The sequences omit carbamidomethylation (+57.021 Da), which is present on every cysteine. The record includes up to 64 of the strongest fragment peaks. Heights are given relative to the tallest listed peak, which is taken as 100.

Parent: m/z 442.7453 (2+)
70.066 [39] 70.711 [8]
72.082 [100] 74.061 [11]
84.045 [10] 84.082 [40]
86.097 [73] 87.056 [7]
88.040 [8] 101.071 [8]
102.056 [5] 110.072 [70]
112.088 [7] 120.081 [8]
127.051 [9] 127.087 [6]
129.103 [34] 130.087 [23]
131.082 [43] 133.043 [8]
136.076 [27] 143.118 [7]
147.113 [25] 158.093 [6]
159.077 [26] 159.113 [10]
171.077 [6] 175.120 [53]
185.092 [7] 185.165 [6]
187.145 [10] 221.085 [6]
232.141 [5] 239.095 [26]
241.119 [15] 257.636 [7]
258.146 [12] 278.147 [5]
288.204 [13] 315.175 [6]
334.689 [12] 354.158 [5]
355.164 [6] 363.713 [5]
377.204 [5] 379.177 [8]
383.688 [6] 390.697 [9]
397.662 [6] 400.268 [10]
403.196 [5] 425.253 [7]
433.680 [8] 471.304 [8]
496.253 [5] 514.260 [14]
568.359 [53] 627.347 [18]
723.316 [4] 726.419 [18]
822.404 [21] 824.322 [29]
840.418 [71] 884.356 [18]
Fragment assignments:
147.113 y1
377.204 y3
514.260 y4
257.636 y4++
627.347 y5
726.419 y6
363.713 y6++
159.077 b2
258.146 b3
129.103 y1-H2O
130.087 y1-NH3
496.253 y4-H2O
131.082 a2
72.082 immonium V
74.061 immonium T
84.045 immonium E-H2O
84.082 immonium K-NH3
86.097 immonium L/I
102.056 immonium E
110.072 immonium H
Possible identities:
- SAVIHTEK (98%)
Modifications: none
Molecular formula: C38H65N11O13
Theoretical neutral mass: 883.4763 Da
Matched intensity: 47%
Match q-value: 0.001
From protein: Exoribonuclease 2 (rnb, A0A7H8UG99)
Taxon: Enterobacter cloacae
Cleavage: one end was not made by the enzyme
Residues the ladder does not order: S1-A2, T6-E7

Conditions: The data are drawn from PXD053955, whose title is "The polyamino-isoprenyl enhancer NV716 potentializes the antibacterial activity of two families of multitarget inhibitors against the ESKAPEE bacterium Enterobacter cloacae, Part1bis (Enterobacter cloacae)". The specimen is from Enterobacter cloacae. Sample details: strain: ATCC 23355; material: cell lysate; extract: streptavidin enrichment of click-labelled proteins. Proteolysis: trypsin. Tandem mass spectra were obtained on Q Exactive Plus. Fragments with a clear isotope pattern were recalculated as singly charged ions.